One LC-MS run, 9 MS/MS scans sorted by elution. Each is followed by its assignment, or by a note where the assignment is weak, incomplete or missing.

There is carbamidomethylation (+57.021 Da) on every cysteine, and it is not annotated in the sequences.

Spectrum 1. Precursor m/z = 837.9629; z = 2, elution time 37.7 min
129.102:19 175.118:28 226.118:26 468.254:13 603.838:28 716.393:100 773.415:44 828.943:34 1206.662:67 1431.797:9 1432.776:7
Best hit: KNPQPNKQLSNIHR as its M+1 isotope
Probability correct: 0.90
Elemental formula: C71H120N26O21; Matched intensity: 91%; Bond coverage: 4 of 13; Protein match: RNA binding protein (PP_4720, Q88DU9); Protein positions: 87-100
Fragment annotation: y12++ at 716.393; y10 at 1206.662; y13++ at 773.415; p-NH3++ at 828.943; y1 at 175.118; y10++ at 603.838; b2-NH3 at 226.118; b4 at 468.254

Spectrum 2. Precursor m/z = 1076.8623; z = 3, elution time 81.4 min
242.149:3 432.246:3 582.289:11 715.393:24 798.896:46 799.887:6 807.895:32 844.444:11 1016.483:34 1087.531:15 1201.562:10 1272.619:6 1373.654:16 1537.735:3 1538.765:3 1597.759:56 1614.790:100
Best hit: LAGQ[Deamidated]TGVEMEALTAASVAALTIYDMCKAVDK
Probability correct: 0.35
Runners-up: LAGQTGVEMEALTAASVAALTIYDMCKAVDK as its M+1 isotope, 0.20; GTHGQLLAENGYYARLHAM[Oxidation]GLDEPAKADIT, 0.15
Fragment annotation (first sequence): p++ at 1614.790; b14 at 1373.654; b12 at 1201.562; y14++ at 799.887; y4 at 432.246; b3 at 242.149

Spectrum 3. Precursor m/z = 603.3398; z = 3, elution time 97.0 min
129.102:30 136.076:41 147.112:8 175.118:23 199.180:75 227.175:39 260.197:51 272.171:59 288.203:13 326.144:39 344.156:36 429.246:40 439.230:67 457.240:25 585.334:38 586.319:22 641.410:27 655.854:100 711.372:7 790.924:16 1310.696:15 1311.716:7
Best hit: LLAAQPQEDVTPQLRK as its M+1 isotope
Probability correct: 0.90
Elemental formula: C79H135N23O25; Matched intensity: 41%; Bond coverage: 4 of 15; Protein match: Mechanosensitive channel protein, intermediate (Smaller, MscS-like) conductance, K+ efflux (kefA, Q88CW3); Protein positions: 379-394
Fragment annotation: y11++ at 655.854; a2 at 199.180; b2 at 227.175; y1-H2O at 129.102; y5 at 641.410; y14++ at 790.924; y11 at 1310.696; y1 at 147.112; y12-NH3++ at 711.372

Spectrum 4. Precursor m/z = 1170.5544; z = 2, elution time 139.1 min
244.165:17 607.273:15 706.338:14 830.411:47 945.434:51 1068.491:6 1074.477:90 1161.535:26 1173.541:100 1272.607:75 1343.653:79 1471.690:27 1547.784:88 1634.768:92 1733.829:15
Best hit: YVESQVYQAVVEN[Deamidated]NAAEQAAR
Probability correct: 0.85
Elemental formula: C100H154N28O37; Matched intensity: 86%; Bond coverage: 9 of 20; Protein match: ATP synthase gamma chain (atpG, Q88BX3); Protein positions: 222-242
Fragment annotation: y11 at 1173.541; y15 at 1634.768; y10 at 1074.477; y13 at 1343.653; y12 at 1272.607; y9 at 945.434; y8 at 830.411; y14 at 1471.690; p-H2O++ at 1161.535; y16 at 1733.829; b5 at 607.273; b6 at 706.338; b9 at 1068.491

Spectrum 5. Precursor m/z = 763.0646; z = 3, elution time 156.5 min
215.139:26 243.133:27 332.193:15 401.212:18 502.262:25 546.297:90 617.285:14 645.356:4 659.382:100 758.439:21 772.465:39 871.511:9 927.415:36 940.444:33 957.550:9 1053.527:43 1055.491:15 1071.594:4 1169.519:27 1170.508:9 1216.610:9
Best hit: LFIEHGQDIYNGQIIGLNSR
Probability correct: 0.85
Elemental formula: C102H159N29O31; Matched intensity: 66%; Bond coverage: 7 of 19
Fragment annotation: y6 at 659.382; y5 at 546.297; b9 at 1053.527; y7 at 772.465; b8 at 940.444; internal-IE at 243.133; internal-IE-CO at 215.139; y9 at 957.550; b10 at 1216.610; y10 at 1071.594

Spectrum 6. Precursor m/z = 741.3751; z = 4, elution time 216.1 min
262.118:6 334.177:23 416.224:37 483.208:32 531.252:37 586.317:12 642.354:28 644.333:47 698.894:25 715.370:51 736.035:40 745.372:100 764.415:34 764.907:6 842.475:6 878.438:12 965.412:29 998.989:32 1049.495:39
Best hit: FNWQSKDEIGEVMLAIQEGAKPEAAAK as its M+2 isotope
Probability correct: 0.55
Fragment annotation: y15++ at 764.415; y13++ at 642.354; y14++ at 698.894; y6 at 586.317; y9 at 842.475; b2 at 262.118

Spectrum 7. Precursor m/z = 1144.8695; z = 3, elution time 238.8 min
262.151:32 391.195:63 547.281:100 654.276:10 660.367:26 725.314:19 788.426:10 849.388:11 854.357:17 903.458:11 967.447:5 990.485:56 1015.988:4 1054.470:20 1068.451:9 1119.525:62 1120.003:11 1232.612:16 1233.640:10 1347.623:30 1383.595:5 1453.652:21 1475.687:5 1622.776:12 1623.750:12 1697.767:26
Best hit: TDIGLTSLFGSTPNTNNPFGGGDLSLEAGYSGDR as its M+2 isotope
Probability correct: 0.15
Runners-up: TDIGLTSLFGSTPNTNN[Deamidated]PFGGGDLSLEAGYSGDR as its M+1 isotope, 0.15; TDIGLTSLFGSTPN[Deamidated]TNNPFGGGDLSLEAGYSGDR as its M+1 isotope, 0.15; TDIGLTSLFGSTPNTN[Deamidated]NPFGGGDLSLEAGYSGDR as its M+1 isotope, 0.10
The extra dalton could be deamidation or an isotope peak.
Fragment annotation (first sequence): y22++ at 1119.525; y17 at 1697.767; y15 at 1453.652; y10 at 1054.470; y7 at 725.314; y8 at 854.357; y17++ at 849.388; y6 at 654.276; y9 at 967.447

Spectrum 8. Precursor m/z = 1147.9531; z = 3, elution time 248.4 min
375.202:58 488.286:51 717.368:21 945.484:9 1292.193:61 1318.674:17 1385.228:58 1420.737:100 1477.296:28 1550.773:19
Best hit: FLNLIAGEPDISRVPIMIDSSKWEVIEAGLK as its M+1 isotope
Probability correct: 0.60
Fragment annotation: y26++ at 1420.737; b23++ at 1292.193; y25++ at 1385.228; b3 at 375.202; b4 at 488.286; y27++ at 1477.296

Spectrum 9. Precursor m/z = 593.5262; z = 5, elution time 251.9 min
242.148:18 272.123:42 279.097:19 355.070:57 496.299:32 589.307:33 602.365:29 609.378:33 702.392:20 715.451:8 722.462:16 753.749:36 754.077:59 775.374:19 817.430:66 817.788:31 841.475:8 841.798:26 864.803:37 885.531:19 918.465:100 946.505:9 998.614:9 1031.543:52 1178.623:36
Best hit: AVAEAAGGSFKDIVKLNIFLTDLSHFAK as its M+1 isotope
Probability correct: 0.90
Elemental formula: C137H216N34O39; Matched intensity: 50%; Bond coverage: 8 of 27; Protein match: Aminoacrylate/iminopropionate hydrolase/deaminase (ridA, Q88C80); Protein positions: 60-87
Fragment annotation: y8 at 918.465; y7 at 817.430; y9 at 1031.543; internal-AEA at 272.123; y24+++ at 864.803; y10 at 1178.623; y5 at 589.307; y6 at 702.392; b3 at 242.148

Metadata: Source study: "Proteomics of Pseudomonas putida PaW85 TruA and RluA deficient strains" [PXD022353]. The sample was taken from Pseudomonas putida KT2440. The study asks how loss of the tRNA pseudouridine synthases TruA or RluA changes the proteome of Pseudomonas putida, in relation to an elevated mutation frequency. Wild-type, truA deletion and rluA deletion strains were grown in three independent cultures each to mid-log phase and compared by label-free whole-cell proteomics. Sample details: strain: PaW85 (KT2440 isogenic); material: whole cells; genotype: rluA deletion; medium: M9 glucose + casamino acids; time: mid-log phase. The proteins had been digested by trypsin. The peptides were measured on LTQ Orbitrap XL.